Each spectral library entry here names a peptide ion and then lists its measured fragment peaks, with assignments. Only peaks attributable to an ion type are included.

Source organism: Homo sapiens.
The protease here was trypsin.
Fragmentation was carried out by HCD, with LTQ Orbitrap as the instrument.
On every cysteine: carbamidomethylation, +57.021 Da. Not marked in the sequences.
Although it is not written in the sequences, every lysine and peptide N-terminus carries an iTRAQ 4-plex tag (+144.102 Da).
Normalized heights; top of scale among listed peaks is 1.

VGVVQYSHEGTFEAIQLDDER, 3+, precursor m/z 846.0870
110.07;0.55 immonium H
112.09;0.11 immonium R-17
120.08;0.48 immonium F
136.08;0.32 immonium Y
145.11;0.26 whole tag
157.11;0.11 y1-18
158.09;0.18 y1-17
175.12;1.00 y1
207.09;0.07 internal SH-18
225.10;0.08 internal SH
244.18;0.09 b1
286.15;0.12 y2-18
287.13;0.16 y2-17
301.20;0.24 b2
304.16;0.89 y2
354.14;0.07 internal SHE
372.27;0.58 a3
400.27;0.61 b3
419.19;0.22 y3
471.34;0.08 a4
498.77;0.12 b8-18^2
499.34;0.39 b4
507.78;0.09 b8^2
534.22;0.08 y4
572.30;0.15 b9^2
572.80;0.20 b9^2 iso1
600.81;0.14 b10^2
601.31;0.16 b10^2 iso1
627.40;0.41 b5
642.33;0.27 b11-18^2
647.30;0.20 y5
724.86;0.07 b12^2
758.34;0.10 y6-17
762.47;0.10 a6
775.35;0.21 y6
789.39;0.11 b13^2
789.89;0.13 b13^2 iso1
790.46;0.15 b6
824.90;0.09 b14^2
859.48;0.18 b7-18
877.49;0.17 b7
888.44;0.07 y7
959.48;0.08 y8
ID confidence: confident, 99%

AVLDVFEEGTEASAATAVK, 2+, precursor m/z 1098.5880
120.08;0.06 immonium F
131.08;0.01 internal GT-28
145.11;0.12 whole tag
159.08;0.02 internal GT
188.15;0.09 a1
216.15;0.20 b1
274.19;0.02 y1-17
287.22;0.05 a2
291.21;0.36 y1
315.21;0.21 b2
390.28;0.21 y2
400.30;0.07 a3
428.30;0.16 b3
461.32;0.16 y3
543.33;1.00 b4
562.37;0.13 y4
614.40;0.03 a5
633.40;0.08 y5
642.39;0.28 b5
704.44;0.05 y6
761.46;0.02 a6
789.46;0.05 b6
791.48;0.05 y7
862.51;0.03 y8
918.51;0.02 b7
ID confidence: confident, 99%

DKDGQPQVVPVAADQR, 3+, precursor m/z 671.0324
145.11;0.30 whole tag
158.09;0.05 y1-17
175.12;0.14 y1
260.14;0.07 b1
286.15;0.11 y2-17
303.18;0.33 y2
324.19;0.15 b3^2
416.72;0.34 b5^2
465.25;0.07 b6^2
489.24;0.07 y4
529.28;0.36 b7^2
529.78;0.39 b7^2 iso1
542.27;0.20 y5-18
543.26;0.08 y5-17
560.28;1.00 y5
573.31;0.07 internal KDGQ
647.36;0.20 b3
756.40;0.54 y7
832.44;0.23 b5
ID confidence: confident, 99%